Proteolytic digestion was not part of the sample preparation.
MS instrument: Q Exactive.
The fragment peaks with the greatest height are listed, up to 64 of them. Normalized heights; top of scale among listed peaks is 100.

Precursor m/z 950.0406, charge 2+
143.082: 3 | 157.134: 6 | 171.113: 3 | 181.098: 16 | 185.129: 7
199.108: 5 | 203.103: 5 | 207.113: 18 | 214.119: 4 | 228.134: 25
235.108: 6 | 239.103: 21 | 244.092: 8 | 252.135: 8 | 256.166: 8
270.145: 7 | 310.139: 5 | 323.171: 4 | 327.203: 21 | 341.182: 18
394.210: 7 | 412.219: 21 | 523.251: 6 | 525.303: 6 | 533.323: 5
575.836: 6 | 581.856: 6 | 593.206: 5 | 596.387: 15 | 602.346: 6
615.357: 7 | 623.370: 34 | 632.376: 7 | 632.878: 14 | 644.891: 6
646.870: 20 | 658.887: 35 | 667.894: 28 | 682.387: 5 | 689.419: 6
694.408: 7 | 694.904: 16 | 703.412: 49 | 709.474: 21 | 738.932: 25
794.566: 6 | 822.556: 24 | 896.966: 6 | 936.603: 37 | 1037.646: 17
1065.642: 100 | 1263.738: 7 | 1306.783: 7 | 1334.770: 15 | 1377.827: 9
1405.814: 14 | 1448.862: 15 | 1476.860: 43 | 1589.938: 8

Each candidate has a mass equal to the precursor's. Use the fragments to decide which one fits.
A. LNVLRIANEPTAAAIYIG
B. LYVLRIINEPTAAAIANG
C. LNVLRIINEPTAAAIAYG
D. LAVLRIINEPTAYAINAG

Candidate C: LNVLRIINEPTAAAIAYG.

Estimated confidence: secure
Peak annotations:
239.103	y2
310.139	y3
228.134	b2
327.203	b3
596.387	b5
709.474	b6
822.556	b7
936.603	b8
1065.642	b9
533.323	b9²⁺
581.856	b10²⁺
1263.738	b11
632.376	b11²⁺
1334.770	b12
667.894	b12²⁺
1405.814	b13
703.412	b13²⁺
1476.860	b14
738.932	b14²⁺
1589.938	b15
623.370	b11-H2O²⁺
658.887	b12-H2O²⁺
694.408	b13-H2O²⁺
694.904	b13-NH3²⁺
794.566	a7
1037.646	a9
1306.783	a12
1377.827	a13
1448.862	a14
143.082	internal AA
157.134	internal AI-CO
171.113	internal PT-CO
181.098	internal PT-H2O
185.129	internal AI
199.108	internal PT
207.113	internal AY-CO
214.119	internal NV
235.108	internal AY
244.092	internal NE
252.135	internal PTA-H2O
256.166	internal AAI
270.145	internal PTA
341.182	internal PTAA
412.219	internal PTAAA
525.303	internal PTAAAI